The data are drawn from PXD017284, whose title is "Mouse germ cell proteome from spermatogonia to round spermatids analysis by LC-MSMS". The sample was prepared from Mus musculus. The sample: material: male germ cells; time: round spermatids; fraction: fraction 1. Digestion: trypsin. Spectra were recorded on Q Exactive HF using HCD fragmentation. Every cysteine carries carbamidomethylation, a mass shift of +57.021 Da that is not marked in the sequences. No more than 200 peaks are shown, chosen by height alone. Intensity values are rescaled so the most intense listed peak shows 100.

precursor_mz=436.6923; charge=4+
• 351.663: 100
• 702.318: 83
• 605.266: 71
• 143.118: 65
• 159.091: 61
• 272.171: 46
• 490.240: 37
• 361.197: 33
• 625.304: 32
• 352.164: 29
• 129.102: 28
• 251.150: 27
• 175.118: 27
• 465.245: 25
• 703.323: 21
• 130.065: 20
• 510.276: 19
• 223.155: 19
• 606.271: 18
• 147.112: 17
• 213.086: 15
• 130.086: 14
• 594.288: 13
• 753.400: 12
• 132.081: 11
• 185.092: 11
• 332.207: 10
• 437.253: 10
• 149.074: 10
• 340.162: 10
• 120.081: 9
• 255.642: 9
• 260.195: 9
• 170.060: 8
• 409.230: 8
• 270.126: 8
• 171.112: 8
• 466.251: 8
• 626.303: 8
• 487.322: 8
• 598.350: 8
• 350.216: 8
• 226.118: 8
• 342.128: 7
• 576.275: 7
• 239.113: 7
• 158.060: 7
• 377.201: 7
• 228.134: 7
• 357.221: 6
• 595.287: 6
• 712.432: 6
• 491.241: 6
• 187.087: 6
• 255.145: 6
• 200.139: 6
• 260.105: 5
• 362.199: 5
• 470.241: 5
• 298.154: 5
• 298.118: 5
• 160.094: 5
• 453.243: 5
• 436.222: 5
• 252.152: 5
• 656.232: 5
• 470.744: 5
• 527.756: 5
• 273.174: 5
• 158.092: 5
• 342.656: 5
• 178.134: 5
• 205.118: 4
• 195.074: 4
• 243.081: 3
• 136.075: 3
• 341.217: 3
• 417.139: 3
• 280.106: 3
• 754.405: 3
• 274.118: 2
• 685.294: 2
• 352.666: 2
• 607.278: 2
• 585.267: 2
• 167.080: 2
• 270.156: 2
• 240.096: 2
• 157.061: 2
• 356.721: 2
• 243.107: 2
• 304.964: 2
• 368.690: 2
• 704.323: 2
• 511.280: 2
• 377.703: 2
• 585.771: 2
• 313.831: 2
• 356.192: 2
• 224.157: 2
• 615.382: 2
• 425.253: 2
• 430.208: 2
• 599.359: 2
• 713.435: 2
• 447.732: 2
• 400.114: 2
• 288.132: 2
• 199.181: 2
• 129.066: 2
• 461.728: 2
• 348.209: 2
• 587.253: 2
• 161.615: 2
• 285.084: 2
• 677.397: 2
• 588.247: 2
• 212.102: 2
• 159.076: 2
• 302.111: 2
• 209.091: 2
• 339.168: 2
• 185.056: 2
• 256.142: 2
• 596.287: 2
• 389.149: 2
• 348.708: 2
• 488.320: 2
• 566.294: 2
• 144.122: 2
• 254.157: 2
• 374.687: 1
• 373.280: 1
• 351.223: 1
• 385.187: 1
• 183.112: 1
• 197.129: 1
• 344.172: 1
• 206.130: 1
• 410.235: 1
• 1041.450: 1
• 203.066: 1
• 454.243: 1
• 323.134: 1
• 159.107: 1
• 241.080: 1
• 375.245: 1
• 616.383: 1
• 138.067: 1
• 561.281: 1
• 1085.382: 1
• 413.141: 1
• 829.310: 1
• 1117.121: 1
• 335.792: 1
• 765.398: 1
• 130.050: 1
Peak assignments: 175.118 y1, 272.171 y2, 409.230 y3, 205.118 y3^2, 510.276 y4, 255.642 y4^2, 625.304 y5, 753.400 y6, 377.201 y6^2, 470.241 y7^2, 313.831 y7^3, 527.756 y8^2, 585.267 y9^2, 260.105 b2, 389.149 b3, 158.092 y1-17, 255.145 y2-17, 368.690 y6-17^2, 461.728 y7-17^2, 243.081 b2-17, 417.139 WDD internal, 430.208 DWK internal, 159.091 immonium W, 160.094 immonium W isotope, 256.142 y4^2 isotope, 273.174 y2 isotope, 377.703 y6^2 isotope, 410.235 y3 isotope, 470.744 y7^2 isotope, 511.280 y4 isotope, 585.771 y9^2 isotope, 626.303 y5 isotope, 754.405 y6 isotope
What it could be:
  MQEWDDWKDTHPR (prob. 0.99)
Modified residues: none
Theoretical neutral mass: 1742.7471 Da
Cleavages seen: 11 of 12
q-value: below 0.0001
Source protein: Immunoglobulin-binding protein 1b (Igbp1b, Q9QZ29)
Residues whose order the peaks leave open: M1-Q2
Likely co-fragmented peptide: HLVDEPQNLIK (3+, m/z 435.91): 147.112 y1, 251.150 b2, 260.195 y2, 350.216 b3, 373.280 y3, 465.245 b4, 487.322 y4, 594.288 b5, 615.382 y5, 712.432 y6